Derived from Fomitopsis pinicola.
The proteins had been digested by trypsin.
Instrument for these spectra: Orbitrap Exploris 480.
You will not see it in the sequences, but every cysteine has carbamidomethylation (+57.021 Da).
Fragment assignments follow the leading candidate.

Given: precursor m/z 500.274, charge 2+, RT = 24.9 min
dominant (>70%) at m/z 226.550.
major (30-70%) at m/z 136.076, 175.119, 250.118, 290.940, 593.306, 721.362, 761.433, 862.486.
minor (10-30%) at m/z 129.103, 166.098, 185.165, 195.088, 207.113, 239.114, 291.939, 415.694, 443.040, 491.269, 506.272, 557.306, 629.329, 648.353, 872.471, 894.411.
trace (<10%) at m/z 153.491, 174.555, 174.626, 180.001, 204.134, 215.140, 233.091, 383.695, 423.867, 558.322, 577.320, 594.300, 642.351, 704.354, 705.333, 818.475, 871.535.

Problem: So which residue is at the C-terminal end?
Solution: Arginine, R.

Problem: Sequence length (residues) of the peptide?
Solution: Number of residues: 9.

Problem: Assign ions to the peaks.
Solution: y1 +R 175.119; y5 577.320; y6 +A 648.353; y7 +L 761.433; y8 +T 862.486; b2 +HT 239.114; precursor-H2O++ 491.269

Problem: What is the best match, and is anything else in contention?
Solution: HTLALAMSR (0.99)

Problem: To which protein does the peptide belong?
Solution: Proteasome subunit beta (FOMPIDRAFT_1022687, S8EE17, Fomitopsis schrenkii), residues 175 to 183.